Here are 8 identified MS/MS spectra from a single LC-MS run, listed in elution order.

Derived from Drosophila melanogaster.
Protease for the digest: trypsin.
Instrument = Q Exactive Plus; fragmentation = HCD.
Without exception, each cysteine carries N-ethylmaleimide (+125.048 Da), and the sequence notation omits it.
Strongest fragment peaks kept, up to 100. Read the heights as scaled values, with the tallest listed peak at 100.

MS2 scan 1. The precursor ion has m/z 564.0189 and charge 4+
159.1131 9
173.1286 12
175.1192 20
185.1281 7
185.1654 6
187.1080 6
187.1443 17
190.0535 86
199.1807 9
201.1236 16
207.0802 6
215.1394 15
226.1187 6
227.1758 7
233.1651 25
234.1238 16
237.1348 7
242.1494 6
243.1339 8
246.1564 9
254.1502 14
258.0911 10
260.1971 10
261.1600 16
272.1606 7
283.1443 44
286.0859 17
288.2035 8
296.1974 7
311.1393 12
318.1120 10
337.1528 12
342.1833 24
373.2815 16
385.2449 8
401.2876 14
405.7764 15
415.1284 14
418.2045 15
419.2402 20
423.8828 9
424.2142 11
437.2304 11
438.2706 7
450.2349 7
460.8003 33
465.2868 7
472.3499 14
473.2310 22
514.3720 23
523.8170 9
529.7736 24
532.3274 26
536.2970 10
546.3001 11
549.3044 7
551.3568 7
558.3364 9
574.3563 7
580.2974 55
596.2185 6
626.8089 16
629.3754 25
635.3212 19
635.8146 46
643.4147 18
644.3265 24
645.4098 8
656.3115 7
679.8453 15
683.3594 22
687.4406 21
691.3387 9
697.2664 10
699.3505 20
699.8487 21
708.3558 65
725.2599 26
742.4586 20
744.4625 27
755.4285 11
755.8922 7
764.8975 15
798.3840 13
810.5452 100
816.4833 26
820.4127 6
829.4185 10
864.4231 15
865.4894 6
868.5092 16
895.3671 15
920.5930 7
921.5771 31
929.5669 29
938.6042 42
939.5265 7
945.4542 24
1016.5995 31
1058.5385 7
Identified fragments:
175.1192 → y(1) +R
418.2045 → y(3) +NE
546.3001 → y(4) +K
683.3594 → y(5) +H
342.1833 → y(5)++
798.3840 → y(6) +D
945.4542 → y(7) +F
473.2310 → y(7)++
1058.5385 → y(8) +L
529.7736 → y(8)++
580.2974 → y(9)++ +T
644.3265 → y(10)++ +Q
679.8453 → y(11)++ +A
708.3558 → y(12)++ +G
764.8975 → y(13)++ +L
829.4185 → y(14)++ +E
311.1393 → b(2) +YF
596.2185 → b(4) +GC
725.2599 → b(5) +E
895.3671 → b(7) +LG
635.3212 → y(10)-H2O++
635.8146 → y(10)-NH3++
699.3505 → y(12)-H2O++
699.8487 → y(12)-NH3++
755.8922 → y(13)-H2O++
820.4127 → y(14)-H2O++
283.1443 → a(2)
697.2664 → a(5)
242.1494 → internal LGA
415.1284 → internal GCE
Best candidate: YFGCELGAQTLFDHKNER (confidence 0.99)
Chemical formula: C100H145N27O31S
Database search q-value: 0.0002

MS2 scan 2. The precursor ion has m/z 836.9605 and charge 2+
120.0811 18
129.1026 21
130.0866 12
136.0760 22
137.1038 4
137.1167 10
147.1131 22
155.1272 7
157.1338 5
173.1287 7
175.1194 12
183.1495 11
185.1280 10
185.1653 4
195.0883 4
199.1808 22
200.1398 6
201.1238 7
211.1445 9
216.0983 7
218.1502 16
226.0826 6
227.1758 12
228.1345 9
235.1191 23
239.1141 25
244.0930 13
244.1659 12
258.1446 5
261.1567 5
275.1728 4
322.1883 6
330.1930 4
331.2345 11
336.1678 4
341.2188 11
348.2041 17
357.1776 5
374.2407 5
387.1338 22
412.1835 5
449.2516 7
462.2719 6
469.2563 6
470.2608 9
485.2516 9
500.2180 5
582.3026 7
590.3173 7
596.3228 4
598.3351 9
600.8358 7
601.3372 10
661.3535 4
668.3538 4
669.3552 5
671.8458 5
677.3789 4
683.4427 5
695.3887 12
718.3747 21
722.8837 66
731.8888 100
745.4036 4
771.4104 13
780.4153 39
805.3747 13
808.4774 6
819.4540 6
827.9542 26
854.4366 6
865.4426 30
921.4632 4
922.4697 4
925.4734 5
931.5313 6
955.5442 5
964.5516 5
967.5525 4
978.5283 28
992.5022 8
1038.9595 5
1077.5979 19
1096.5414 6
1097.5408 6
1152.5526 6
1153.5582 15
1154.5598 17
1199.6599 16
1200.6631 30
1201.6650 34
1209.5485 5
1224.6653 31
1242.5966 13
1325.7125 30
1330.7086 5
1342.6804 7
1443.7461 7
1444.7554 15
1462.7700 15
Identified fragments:
147.1131 → y(1) +K
218.1502 → y(2) +A
331.2345 → y(3) +L
590.3173 → y(6) +SGD
661.3535 → y(7) +A
718.3747 → y(8) +G
865.4426 → y(9) +F
978.5283 → y(10) +I
1077.5979 → y(11) +V
1224.6653 → y(12) +F
1325.7125 → y(13) +T
1462.7700 → y(14) +H
731.8888 → y(14)++
780.4153 → y(15)++ +P
211.1445 → b(2) +IP
348.2041 → b(3) +H
449.2516 → b(4) +T
596.3228 → b(5) +F
695.3887 → b(6) +V
808.4774 → b(7) +I
955.5442 → b(8) +F
1342.6804 → b(13)
671.8458 → b(13)++
129.1026 → y(1)-H2O
130.0866 → y(1)-NH3
200.1398 → y(2)-H2O
201.1238 → y(2)-NH3
1444.7554 → y(14)-H2O
722.8837 → y(14)-H2O++
771.4104 → y(15)-H2O++
330.1930 → b(3)-H2O
677.3789 → b(6)-H2O
183.1495 → a(2)
827.9542 → precursor-H2O++
157.1338 → internal LA-CO
185.1280 → internal LA
216.0983 → internal GAS
235.1191 → internal PH
239.1141 → internal HT
336.1678 → internal PHT
357.1776 → internal GDLA
485.2516 → internal HTFV
582.3026 → internal PHTFV
120.0811 → imm(F)
Best candidate: IPHTFVIFGASGDLAK (confidence 0.99)
Chemical formula: C79H121N19O21
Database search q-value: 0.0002

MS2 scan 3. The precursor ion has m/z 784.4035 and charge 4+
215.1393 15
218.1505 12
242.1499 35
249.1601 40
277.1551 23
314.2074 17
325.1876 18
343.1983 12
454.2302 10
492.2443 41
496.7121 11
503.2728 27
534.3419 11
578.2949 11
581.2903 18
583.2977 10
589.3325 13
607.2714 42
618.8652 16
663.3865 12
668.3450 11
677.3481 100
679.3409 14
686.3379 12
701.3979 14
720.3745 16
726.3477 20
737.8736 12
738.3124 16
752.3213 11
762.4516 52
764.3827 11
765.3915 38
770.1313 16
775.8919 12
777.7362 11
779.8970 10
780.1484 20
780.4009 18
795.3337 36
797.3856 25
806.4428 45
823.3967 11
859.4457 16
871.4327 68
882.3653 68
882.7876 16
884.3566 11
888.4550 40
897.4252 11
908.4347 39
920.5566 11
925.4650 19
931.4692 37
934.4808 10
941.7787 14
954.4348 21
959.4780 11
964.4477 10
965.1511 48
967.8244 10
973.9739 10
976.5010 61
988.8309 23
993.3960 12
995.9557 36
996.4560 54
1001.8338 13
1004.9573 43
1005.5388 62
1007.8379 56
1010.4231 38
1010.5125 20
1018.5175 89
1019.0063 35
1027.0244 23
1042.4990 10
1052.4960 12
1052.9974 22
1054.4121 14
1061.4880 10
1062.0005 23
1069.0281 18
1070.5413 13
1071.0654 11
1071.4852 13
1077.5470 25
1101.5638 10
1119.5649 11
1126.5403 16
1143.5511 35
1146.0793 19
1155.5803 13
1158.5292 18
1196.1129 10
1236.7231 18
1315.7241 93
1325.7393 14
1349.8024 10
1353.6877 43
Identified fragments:
218.1505 → y(2) +AK
806.4428 → y(7)
1018.5175 → y(9) +PD
1155.5803 → y(10) +H
578.2949 → y(10)++
765.3915 → y(14)++
871.4327 → y(16)++ +PD
581.2903 → y(16)+++
976.5010 → y(18)++ +PL
1027.0244 → y(19)++ +T
1077.5470 → y(20)++ +T
1146.0793 → y(21)++ +H
764.3827 → y(21)+++
859.4457 → y(24)+++ +SVV
888.4550 → y(25)+++ +S
931.4692 → y(26)+++ +E
965.1511 → y(27)+++ +T
988.8309 → y(28)+++ +A
1007.8379 → y(29)+++ +G
242.1499 → b(3) +LGA
343.1983 → b(4) +T
1069.0281 → y(20)-NH3++
325.1876 → b(4)-H2O
454.2302 → b(5)-H2O
583.2977 → b(12)-H2O++
779.8970 → precursor-H2O++++
780.1484 → precursor-NH3++++
492.2443 → internal NLTY
780.4009 → precursor-NH3++++ iso1
Best candidate: LGATESSVVHTTPLPDFGGLHPDPNLTYAK (confidence 0.99)
Chemical formula: C141H216N36O45
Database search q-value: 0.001

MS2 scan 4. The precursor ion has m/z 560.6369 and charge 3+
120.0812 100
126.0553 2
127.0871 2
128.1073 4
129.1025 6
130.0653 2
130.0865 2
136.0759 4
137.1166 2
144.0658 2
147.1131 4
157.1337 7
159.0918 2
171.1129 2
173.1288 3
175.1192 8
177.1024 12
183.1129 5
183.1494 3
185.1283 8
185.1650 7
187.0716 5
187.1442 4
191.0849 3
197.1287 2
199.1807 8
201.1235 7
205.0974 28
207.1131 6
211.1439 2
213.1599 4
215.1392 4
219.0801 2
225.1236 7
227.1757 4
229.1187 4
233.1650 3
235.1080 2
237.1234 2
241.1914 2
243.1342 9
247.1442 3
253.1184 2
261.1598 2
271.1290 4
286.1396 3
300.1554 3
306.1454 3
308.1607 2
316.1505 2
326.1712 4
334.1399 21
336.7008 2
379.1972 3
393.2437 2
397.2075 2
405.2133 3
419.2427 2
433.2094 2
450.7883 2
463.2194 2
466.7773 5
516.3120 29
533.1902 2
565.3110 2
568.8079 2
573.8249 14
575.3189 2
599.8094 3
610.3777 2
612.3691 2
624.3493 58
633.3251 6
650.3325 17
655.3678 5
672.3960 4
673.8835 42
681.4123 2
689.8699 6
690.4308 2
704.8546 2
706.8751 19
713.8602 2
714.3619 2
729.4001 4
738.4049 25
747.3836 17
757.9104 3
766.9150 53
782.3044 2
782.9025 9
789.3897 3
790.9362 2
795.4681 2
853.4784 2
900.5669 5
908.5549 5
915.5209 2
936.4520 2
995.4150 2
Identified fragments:
175.1192 → y(1) +R
419.2427 → y(3) +PF
672.3960 → y(5) +PR
336.7008 → y(5)++
393.2437 → y(6)++ +I
466.7773 → y(7)++ +F
516.3120 → y(8)++ +V
573.8249 → y(9)++ +D
624.3493 → y(10)++ +T
673.8835 → y(11)++ +V
738.4049 → y(12)++ +E
766.9150 → y(13)++ +G
205.0974 → b(2) +FG
334.1399 → b(3) +E
433.2094 → b(4) +V
655.3678 → y(5)-NH3
915.5209 → y(7)-NH3
565.3110 → y(9)-NH3++
729.4001 → y(12)-H2O++
757.9104 → y(13)-H2O++
177.1024 → a(2)
306.1454 → a(3)
405.2133 → a(4)
173.1288 → internal VT-CO
183.1129 → internal VT-H2O
183.1494 → internal IP-CO
187.0716 → internal GE
201.1235 → internal VT
211.1439 → internal IP
229.1187 → internal EV
233.1650 → internal FI-CO
247.1442 → internal VF
261.1598 → internal FI
286.1396 → internal GEV
316.1505 → internal VTD
463.2194 → internal TDVF
120.0812 → imm(F)
Best candidate: FGEVTDVFIPRPFR (confidence 0.99)
Chemical formula: C80H118N20O20
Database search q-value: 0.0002

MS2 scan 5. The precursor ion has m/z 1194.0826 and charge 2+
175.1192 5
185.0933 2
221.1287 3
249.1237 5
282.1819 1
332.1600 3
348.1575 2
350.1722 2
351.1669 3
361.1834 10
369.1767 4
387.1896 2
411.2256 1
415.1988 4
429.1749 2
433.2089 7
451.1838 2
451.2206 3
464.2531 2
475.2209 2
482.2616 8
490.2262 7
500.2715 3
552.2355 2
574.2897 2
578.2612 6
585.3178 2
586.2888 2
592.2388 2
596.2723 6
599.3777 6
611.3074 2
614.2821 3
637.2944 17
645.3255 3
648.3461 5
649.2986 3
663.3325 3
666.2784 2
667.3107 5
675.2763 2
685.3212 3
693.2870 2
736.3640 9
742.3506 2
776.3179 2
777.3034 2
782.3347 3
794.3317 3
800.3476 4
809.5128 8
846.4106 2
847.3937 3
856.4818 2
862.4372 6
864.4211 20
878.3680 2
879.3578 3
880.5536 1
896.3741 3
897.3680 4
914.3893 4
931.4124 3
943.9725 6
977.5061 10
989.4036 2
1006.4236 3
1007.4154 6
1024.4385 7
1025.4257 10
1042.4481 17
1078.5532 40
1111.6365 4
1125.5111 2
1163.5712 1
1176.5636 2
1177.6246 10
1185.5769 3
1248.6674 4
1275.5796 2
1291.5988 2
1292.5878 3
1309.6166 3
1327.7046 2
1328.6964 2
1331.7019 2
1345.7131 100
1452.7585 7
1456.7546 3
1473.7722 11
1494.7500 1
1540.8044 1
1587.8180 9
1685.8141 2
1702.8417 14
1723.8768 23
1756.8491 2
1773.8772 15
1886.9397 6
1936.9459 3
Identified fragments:
175.1192 → y(1) +R
361.1834 → y(3) +GE
490.2262 → y(4) +E
637.2944 → y(5) +F
736.3640 → y(6) +V
864.4211 → y(7) +Q
977.5061 → y(8) +I
1078.5532 → y(9) +T
1177.6246 → y(10) +V
1248.6674 → y(11) +A
1345.7131 → y(12) +P
1473.7722 → y(13) +Q
1587.8180 → y(14) +N
1702.8417 → y(15) +D
1773.8772 → y(16) +A
1936.9459 → y(17) +Y
249.1237 → b(2) +TF
350.1722 → b(3) +T
451.2206 → b(4) +T
614.2821 → b(5) +Y
685.3212 → b(6) +A
800.3476 → b(7) +D
914.3893 → b(8) +N
1042.4481 → b(9) +Q
1309.6166 → b(12) +PAV
846.4106 → y(7)-H2O
847.3937 → y(7)-NH3
1327.7046 → y(12)-H2O
1328.6964 → y(12)-NH3
1456.7546 → y(13)-NH3
1685.8141 → y(15)-NH3
1756.8491 → y(16)-NH3
332.1600 → b(3)-H2O
433.2089 → b(4)-H2O
596.2723 → b(5)-H2O
667.3107 → b(6)-H2O
782.3347 → b(7)-H2O
896.3741 → b(8)-H2O
897.3680 → b(8)-NH3
1024.4385 → b(9)-H2O
1025.4257 → b(9)-NH3
1291.5988 → b(12)-H2O
1292.5878 → b(12)-NH3
221.1287 → a(2)
586.2888 → a(5)
1185.5769 → precursor-NH3++
429.1749 → internal ADNQ
451.1838 → internal TYAD
Best candidate: TFTTYADNQPAVTIQVFEGER (confidence 0.99)
Chemical formula: C106H159N27O36
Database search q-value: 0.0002

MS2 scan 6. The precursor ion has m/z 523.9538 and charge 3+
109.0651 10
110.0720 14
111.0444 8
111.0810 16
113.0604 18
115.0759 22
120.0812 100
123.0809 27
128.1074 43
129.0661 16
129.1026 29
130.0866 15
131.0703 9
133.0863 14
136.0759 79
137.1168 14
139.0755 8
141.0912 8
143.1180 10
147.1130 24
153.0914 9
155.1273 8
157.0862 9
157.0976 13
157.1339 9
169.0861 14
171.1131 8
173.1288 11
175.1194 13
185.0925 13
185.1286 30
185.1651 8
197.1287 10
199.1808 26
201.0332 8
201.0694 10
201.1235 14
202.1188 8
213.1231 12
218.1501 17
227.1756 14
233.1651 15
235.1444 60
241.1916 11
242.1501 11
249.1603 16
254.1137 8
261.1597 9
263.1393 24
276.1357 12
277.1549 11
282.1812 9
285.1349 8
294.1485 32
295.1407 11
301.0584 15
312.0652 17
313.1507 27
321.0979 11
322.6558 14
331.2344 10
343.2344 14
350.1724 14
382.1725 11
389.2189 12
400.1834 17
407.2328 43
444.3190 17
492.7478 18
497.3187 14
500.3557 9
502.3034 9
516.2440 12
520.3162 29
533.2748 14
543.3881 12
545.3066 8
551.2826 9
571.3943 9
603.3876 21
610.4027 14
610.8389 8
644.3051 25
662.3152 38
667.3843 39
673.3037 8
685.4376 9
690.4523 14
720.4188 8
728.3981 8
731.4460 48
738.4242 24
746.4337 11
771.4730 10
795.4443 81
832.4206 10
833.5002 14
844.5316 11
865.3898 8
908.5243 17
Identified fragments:
147.1130 → y(1) +K
294.1485 → y(2) +M[Oxidation]
407.2328 → y(3) +L
520.3162 → y(4) +I
667.3843 → y(5) +F
738.4242 → y(6) +A
795.4443 → y(7) +G
908.5243 → y(8) +I
610.8389 → y(11)++ +PSQ
263.1393 → b(2) +VY
350.1724 → b(3) +S
662.3152 → b(6) +PSQ
832.4206 → b(8) +IG
129.1026 → y(1)-H2O
130.0866 → y(1)-NH3
276.1357 → y(2)-H2O
343.2344 → y(3)-CH4SO
389.2189 → y(3)-H2O
502.3034 → y(4)-H2O
603.3876 → y(5)-CH4SO
731.4460 → y(7)-CH4SO
844.5316 → y(8)-CH4SO
516.2440 → b(5)-H2O
644.3051 → b(6)-H2O
235.1444 → a(2)
242.1501 → internal IGA
295.1407 → internal PSQ-H2O
313.1507 → internal PSQ
400.1834 → internal SPSQ
120.0812 → imm(F)
136.0759 → imm(Y)
Best candidate: VYSPSQIGAFILM[Oxidation]K (confidence 0.99)
Chemical formula: C73H116N16O20S
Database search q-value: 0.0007

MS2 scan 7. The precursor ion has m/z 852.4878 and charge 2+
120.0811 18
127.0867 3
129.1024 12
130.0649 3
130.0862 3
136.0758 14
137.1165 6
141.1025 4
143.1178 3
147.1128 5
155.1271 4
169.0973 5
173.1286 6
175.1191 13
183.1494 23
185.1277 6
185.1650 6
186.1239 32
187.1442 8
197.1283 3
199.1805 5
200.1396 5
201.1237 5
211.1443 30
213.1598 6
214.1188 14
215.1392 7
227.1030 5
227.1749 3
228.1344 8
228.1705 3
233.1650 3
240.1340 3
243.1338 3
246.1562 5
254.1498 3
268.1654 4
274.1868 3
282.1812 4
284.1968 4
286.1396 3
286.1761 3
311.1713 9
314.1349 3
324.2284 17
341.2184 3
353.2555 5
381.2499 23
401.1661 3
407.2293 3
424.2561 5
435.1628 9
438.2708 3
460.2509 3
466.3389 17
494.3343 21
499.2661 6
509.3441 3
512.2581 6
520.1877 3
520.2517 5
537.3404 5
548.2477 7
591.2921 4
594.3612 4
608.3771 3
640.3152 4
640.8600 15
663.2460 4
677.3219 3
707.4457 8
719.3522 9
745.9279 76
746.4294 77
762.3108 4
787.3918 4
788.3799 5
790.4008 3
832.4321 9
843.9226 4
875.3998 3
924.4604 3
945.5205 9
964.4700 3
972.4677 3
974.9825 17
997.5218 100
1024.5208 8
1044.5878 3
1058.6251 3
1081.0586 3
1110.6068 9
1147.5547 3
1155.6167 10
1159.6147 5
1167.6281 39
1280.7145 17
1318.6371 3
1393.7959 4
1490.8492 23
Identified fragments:
175.1191 → y(1) +R
246.1562 → y(2) +A
512.2581 → y(4) +HE
640.3152 → y(5) +Q
787.3918 → y(6) +F
997.5218 → y(8) +PL
499.2661 → y(8)++
1110.6068 → y(9) +L
1167.6281 → y(10) +G
1280.7145 → y(11) +L
640.8600 → y(11)++
1393.7959 → y(12) +I
1490.8492 → y(13) +P
745.9279 → y(13)++
214.1188 → b(2) +NV
311.1713 → b(3) +P
424.2561 → b(4) +I
537.3404 → b(5) +L
594.3612 → b(6) +G
707.4457 → b(7) +L
407.2293 → b(4)-NH3
186.1239 → a(2)
509.3441 → a(5)
183.1494 → internal PI-CO
197.1283 → internal VP
199.1805 → internal IL-CO
211.1443 → internal PI
227.1749 → internal IL
268.1654 → internal GLP
284.1968 → internal ILG
324.2284 → internal PIL
381.2499 → internal PILG
494.3343 → internal PILGL
120.0811 → imm(F)
746.4294 → y(13)++ iso1
Best candidate: NVPILGLPLFQHEAR (confidence 0.99)
Chemical formula: C79H126N22O20
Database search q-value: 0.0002

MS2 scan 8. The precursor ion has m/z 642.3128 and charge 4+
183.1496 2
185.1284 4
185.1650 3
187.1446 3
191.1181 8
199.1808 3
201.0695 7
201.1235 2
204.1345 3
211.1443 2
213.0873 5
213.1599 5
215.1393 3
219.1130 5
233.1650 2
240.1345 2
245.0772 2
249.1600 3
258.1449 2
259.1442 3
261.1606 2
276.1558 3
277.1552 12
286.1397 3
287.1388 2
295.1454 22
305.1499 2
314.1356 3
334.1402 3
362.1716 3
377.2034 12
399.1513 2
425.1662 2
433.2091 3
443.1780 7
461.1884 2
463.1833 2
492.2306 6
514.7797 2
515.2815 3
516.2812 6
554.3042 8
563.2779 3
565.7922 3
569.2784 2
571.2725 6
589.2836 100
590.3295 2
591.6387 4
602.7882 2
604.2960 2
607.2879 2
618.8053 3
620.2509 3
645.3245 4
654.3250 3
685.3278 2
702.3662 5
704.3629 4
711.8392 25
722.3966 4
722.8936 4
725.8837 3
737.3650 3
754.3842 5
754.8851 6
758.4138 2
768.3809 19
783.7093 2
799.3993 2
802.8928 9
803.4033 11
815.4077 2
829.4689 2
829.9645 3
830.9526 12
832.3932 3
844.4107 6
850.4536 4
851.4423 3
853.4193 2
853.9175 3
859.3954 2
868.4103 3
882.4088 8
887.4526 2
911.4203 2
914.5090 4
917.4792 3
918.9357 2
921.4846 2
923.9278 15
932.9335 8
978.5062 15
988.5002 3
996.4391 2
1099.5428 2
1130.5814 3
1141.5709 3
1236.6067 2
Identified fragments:
276.1558 → y(2) +EK
377.2034 → y(3) +T
492.2306 → y(4) +D
589.2836 → y(5) +P
295.1454 → y(5)++
702.3662 → y(6) +L
832.3932 → y(20)+++
219.1130 → b(2) +AF
334.1402 → b(3) +D
463.1833 → b(4) +E
704.3629 → b(6) +KL
1099.5428 → b(9) +FTF
1236.6067 → b(10) +H
618.8053 → b(10)++
654.3250 → b(11)++ +A
711.8392 → b(12)++ +D
768.3809 → b(13)++ +I
882.4088 → b(14)++ +C
932.9335 → b(15)++ +T
258.1449 → y(2)-H2O
571.2725 → y(5)-H2O
286.1397 → y(5)-H2O++
287.1388 → b(5)-H2O++
645.3245 → b(11)-H2O++
923.9278 → b(15)-H2O++
191.1181 → a(2)
183.1496 → internal LP-CO
187.1446 → internal TL-CO
211.1443 → internal LP
213.0873 → internal PD
215.1393 → internal TL
233.1650 → internal LF-CO
245.0772 → internal DE
261.1606 → internal LF
314.1356 → internal PDT
443.1780 → internal PDTE
Best candidate: AFDEKLFTFHADICTLPDTEK (confidence 0.99)
Chemical formula: C117H172N26O37S
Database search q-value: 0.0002